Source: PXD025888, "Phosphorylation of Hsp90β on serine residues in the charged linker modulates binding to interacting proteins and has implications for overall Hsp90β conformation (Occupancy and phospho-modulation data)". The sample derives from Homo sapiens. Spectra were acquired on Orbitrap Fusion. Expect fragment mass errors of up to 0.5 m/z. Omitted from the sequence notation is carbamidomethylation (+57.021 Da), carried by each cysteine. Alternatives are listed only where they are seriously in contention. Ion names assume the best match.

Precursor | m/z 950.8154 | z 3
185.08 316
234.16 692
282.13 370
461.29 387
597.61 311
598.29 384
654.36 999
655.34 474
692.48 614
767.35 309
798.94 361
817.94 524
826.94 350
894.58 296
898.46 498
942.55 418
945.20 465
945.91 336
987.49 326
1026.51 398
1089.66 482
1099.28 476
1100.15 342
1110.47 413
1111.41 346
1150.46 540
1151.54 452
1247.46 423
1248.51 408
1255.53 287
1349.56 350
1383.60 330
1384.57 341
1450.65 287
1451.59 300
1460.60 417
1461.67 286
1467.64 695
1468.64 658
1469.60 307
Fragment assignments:
y1	185.08
y2	282.13
y5	654.36
y6	767.35
y7	898.46
y8	1026.51
y10	1255.53
y12	1467.64
b8	987.49
b9	1150.46
b10	1247.46
b11	1383.60
b11++	692.48
b18++	1099.28
y12-NH3	1450.65
y5 13C	655.34
b9 13C	1151.54
b10 13C	1248.51
b11 13C	1384.57
y12-NH3 13C	1451.59
y12 13C	1468.64
Suggested sequence: DEVDR[+10.0083]K[+8.0142]PEYPK[+8.0142]PDTQQMIPFQPR[+10.0083] (confidence 99%)
Formula: C100[13C]24H192N22[15N]12O39S; Precursor error: -0.4 ppm; Matched intensity: 56%; Backbone bonds with an ion: 11 of 22; From protein: Cleavage stimulation factor subunit 3 (CSTF3, Q12996); Protein's organism: Homo sapiens; Neutral mass: 2849.424 Da